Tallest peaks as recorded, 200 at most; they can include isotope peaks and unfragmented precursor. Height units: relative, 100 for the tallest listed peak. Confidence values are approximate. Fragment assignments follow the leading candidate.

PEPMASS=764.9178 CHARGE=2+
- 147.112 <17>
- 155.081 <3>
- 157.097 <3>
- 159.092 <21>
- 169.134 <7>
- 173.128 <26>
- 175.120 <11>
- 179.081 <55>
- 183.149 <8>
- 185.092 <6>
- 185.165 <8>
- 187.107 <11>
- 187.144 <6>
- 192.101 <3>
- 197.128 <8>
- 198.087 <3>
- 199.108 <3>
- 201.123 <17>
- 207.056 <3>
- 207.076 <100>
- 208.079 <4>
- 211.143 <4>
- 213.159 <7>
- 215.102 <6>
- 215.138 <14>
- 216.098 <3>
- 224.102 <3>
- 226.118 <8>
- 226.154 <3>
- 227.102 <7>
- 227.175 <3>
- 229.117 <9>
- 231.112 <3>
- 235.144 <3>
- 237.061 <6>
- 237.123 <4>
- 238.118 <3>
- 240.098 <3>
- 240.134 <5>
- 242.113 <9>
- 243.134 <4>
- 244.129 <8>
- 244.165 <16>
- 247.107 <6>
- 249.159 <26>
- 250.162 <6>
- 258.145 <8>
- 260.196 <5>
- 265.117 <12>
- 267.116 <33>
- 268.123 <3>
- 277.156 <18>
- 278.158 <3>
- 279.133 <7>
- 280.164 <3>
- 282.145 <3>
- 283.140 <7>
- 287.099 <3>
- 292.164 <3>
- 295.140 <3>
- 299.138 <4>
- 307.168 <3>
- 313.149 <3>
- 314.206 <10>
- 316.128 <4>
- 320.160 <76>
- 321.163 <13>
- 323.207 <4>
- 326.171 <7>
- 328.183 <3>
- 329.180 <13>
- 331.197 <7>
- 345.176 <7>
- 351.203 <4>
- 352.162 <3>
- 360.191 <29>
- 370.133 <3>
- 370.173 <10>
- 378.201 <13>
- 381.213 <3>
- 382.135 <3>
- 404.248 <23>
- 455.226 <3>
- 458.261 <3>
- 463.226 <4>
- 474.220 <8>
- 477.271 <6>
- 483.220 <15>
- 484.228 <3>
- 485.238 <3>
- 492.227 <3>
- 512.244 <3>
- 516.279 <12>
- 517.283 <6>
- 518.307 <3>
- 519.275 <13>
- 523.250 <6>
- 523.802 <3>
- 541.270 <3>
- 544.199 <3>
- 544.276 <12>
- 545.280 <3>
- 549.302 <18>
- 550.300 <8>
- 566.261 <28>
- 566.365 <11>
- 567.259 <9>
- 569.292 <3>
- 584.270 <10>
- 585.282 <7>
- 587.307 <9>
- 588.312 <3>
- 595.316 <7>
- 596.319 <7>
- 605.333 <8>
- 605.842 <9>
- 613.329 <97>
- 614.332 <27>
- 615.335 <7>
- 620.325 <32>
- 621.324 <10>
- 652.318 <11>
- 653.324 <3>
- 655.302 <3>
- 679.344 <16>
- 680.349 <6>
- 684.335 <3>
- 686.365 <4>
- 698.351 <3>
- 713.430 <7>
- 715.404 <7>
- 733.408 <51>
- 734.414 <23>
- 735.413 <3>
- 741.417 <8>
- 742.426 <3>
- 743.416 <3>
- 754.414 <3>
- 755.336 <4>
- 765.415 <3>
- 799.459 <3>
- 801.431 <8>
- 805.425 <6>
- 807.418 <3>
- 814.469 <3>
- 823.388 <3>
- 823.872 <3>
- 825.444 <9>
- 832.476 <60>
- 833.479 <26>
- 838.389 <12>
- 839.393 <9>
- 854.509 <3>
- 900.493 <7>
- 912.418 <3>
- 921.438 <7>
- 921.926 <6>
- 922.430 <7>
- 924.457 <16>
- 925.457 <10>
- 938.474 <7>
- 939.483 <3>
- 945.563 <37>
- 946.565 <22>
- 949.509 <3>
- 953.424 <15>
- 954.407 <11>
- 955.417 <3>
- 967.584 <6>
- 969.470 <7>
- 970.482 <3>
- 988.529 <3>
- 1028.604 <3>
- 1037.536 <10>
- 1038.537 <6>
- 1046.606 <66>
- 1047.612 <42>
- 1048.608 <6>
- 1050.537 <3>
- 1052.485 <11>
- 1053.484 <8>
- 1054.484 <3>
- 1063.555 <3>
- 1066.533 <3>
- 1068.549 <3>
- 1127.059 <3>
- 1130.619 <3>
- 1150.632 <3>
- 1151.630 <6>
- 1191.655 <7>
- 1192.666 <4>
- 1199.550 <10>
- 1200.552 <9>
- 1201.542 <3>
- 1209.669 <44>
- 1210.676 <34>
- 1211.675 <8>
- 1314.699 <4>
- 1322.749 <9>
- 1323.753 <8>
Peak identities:
- 147.11: y1 +K
- 404.25: y3 +KE
- 519.28: y4 +D
- 620.33: y5 +T
- 733.41: y6 +I
- 832.48: y7 +V
- 945.56: y8 +L
- 1046.61: y9 +T
- 523.80: y9 2+
- 1209.67: y10 +Y
- 605.33: y10 2+
- 1322.75: y11 +L
- 207.08: b1 +(carb)-Y
- 320.16: b2 +L
- 483.22: b3 +Y
- 584.27: b4 +T
- 258.15: y2-H2O
- 715.40: y6-H2O
- 814.47: y7-H2O
- 1028.60: y9-H2O
- 1191.66: y10-H2O
- 566.26: b4-H2O
- 679.34: b5-H2O
- 179.08: a1
- 292.16: a2
- 455.23: a3
- 185.17: LV-CO internal
- 187.14: TL-CO internal
- 197.13: TL-H2O internal
- 213.16: LV internal
- 215.14: TL internal
- 237.12: YT-CO internal
- 244.13: DK internal
- 247.11: YT-H2O internal
- 249.16: LY-CO internal
- 265.12: YT internal
- 277.16: LY internal
- 314.21: TLV internal
- 345.18: TDK internal
- 360.19: LYT-H2O internal
- 378.20: LYT internal
- 458.26: ITDK internal
- 474.22: TDKE internal
- 477.27: YTLV internal
- 208.08: b1 13C
- 250.16: LY-CO internal 13C
- 278.16: LY internal 13C
- 321.16: b2 13C
- 484.23: b3 13C
- 567.26: b4-H2O 13C
- 621.32: y5 13C
- 680.35: b5-H2O 13C
- 734.41: y6 13C
- 735.41: y6 13C2
- 833.48: y7 13C
- 946.57: y8 13C
- 1047.61: y9 13C
- 1048.61: y9 13C2
- 1192.67: y10-H2O 13C
- 1210.68: y10 13C
- 1211.68: y10 13C2
- 1323.75: y11 13C
Match: (carb)-YLYTLVITDKEK
Probability: 0.90
Also possible: n/a
PTMs: carbamylation on the N-terminus
Monoisotopic mass: 1527.8185 Da
Precursor mass error: +1.7 ppm
Intensity explained: 54%
Neutral mass: 1527.821 Da

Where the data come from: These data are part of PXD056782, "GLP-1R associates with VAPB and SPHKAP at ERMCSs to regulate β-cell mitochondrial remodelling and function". The analysed material came from Rattus norvegicus. Conditions of this sample: material: beta cell line (insulinoma cells); extract: anti-FLAG co-immunoprecipitate, on-bead tryptic digest. Protein cleavage by trypsin. Setup: Q Exactive, HCD.